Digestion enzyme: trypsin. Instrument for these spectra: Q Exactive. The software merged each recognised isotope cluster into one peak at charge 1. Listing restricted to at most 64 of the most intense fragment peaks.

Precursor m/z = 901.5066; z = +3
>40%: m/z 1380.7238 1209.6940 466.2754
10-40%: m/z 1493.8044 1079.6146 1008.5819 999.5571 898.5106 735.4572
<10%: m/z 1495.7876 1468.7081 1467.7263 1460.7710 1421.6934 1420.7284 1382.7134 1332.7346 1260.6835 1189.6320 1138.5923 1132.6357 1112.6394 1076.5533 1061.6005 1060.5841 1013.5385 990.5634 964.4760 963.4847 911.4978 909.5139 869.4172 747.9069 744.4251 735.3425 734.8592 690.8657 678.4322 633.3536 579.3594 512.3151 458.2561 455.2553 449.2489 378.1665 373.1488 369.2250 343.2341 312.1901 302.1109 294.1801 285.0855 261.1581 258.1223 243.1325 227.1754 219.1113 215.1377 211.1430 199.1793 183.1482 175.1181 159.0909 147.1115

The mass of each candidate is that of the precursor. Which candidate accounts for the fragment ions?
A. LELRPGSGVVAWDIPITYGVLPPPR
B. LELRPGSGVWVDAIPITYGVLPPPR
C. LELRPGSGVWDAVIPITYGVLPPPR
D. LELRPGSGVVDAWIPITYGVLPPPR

A, namely LELRPGSGVVAWDIPITYGVLPPPR.

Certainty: 99%
Fragment assignments:
159.0909,imm W
175.1181,y1
183.1482,IP-CO internal
211.1430,IP internal
215.1377,a2
243.1325,b2
258.1223,AW internal
294.1801,PIT-H2O internal
302.1109,WD internal
312.1901,PIT internal
369.2250,y3
373.1488,AWD internal
449.2489,y4-NH3
455.2553,b9^2
466.2754,y4
512.3151,b4
579.3594,y5
633.3536,b12^2
678.4322,y6
690.8657,b13^2
735.4572,y7
898.5106,y8
909.5139,b9
990.5634,b10-H2O
999.5571,y9
1008.5819,b10
1061.6005,b11-H2O
1079.6146,b11
1112.6394,y10
1209.6940,y11
1380.7238,b13
1493.8044,b14